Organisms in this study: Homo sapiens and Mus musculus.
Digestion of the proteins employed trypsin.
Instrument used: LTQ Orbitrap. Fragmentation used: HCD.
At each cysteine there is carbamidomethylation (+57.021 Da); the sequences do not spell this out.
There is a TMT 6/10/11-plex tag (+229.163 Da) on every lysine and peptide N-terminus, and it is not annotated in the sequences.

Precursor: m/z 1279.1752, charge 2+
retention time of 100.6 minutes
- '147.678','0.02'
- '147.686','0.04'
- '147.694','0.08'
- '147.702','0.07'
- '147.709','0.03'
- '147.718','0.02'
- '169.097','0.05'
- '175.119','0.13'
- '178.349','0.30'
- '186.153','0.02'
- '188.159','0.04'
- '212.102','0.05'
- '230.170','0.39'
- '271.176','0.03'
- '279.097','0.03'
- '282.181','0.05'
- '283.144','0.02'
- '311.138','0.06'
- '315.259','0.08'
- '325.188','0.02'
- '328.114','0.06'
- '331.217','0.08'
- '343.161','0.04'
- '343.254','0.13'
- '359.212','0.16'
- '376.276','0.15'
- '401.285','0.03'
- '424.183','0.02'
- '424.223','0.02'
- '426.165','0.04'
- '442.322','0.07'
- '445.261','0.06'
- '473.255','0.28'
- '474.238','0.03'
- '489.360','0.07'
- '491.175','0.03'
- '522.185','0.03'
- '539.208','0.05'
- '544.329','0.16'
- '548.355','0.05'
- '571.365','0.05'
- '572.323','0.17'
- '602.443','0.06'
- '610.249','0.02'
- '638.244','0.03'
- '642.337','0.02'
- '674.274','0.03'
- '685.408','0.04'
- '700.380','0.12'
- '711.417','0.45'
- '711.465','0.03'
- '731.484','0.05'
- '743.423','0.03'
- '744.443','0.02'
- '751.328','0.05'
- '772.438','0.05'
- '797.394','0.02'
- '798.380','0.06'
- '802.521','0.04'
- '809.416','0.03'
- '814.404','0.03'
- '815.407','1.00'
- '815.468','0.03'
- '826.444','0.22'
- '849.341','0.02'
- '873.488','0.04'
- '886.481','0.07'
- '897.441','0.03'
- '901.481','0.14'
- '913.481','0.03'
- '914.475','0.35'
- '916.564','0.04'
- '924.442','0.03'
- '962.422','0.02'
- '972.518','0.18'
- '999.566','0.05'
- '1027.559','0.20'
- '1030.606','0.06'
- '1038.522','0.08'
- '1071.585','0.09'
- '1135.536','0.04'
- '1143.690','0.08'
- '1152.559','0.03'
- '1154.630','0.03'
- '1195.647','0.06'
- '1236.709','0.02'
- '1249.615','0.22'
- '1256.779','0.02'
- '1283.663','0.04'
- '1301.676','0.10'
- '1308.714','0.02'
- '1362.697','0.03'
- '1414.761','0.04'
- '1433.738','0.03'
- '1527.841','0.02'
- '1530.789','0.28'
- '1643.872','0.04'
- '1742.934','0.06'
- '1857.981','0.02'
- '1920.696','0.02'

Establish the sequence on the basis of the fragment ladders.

Precursor at m/z 1279.1752 and 2+, hence neutral mass 2556.336 Da.

Reading the y ions from the C-terminus, with water plus a proton (19.018) as the start:
y1 175.119: +156.101 = R
y3 401.285: +226.166 = a gap consistent with L/I + L/I
y4 548.355: +147.070 = F
y5 711.417: +163.062 = Y
y6 826.444: +115.027 = D
y8 1038.522: +212.078 = a gap that could be D + P
y9 1152.559: +114.037 = N
y10 1249.615: +97.056 = P
y11 1362.697: +113.082 = L/I
y12 1433.738: +71.041 = A
y13 1530.789: +97.051 = P
y14 1643.872: +113.083 = L/I
y15 1742.934: +99.062 = V
Final y -> MH+: 814.41 = residues left unassigned

b ions in order from the N-terminus, measured from a proton (1.007):
b1 359.212: +358.205 = E with the terminal +229.16
b2 473.255: +114.043 = N
b3 572.323: +99.068 = V
b4 700.380: +128.057 = Q
b5 815.407: +115.027 = D
b6 914.475: +99.068 = V
b7 1027.559: +113.084 = L/I
b9 1195.647: +168.088 = a gap that could be A + P

Combined: ENVQDVLPALPN{212.078}DYF{226.166}R. These steps give only the mass of each gap. L stands for leucine or isoleucine, which have the same mass.

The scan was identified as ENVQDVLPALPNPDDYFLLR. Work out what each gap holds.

PD weighs 212.080, for the gap of 212.078.
LL weighs 226.168, for the gap of 226.166.
Peptide mass: 2556.343 Da (calculated).

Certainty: 99%
Ion assignments:
815.41 → b5
711.42 → y5
230.17 → tag ion
914.48 → b6
1530.79 → y13
473.26 → b2
826.44 → y6
1249.62 → y10
1027.56 → b7
572.32 → b3
544.33 → a3
359.21 → b1
175.12 → y1
700.38 → b4
1038.52 → y8
331.22 → a1
886.48 → a6
445.26 → a2
1195.65 → b9
328.11 → int PDD
311.14 → int YF
1742.93 → y15
798.38 → b5-NH3
999.57 → a7
212.10 → int PN
282.18 → int LPA
548.36 → y4
539.21 → int PNPDD
751.33 → int PDDYFL
169.10 → int PA
426.17 → int DYF
1643.87 → y14
1135.54 → y9-NH3
343.16 → int VQD
1433.74 → y12
279.10 → int DY
1362.70 → y11
638.24 → int PDDYF
271.18 → y2-NH3
491.18 → int PDDY
924.44 → y7-NH3
401.29 → y3
1152.56 → y9
897.44 → b6-NH3
809.42 → y6-NH3
1857.98 → y16
424.22 → int YFL
325.19 → int LPN
424.18 → int PNPD
797.39 → b5-H2O
283.14 → int YF-CO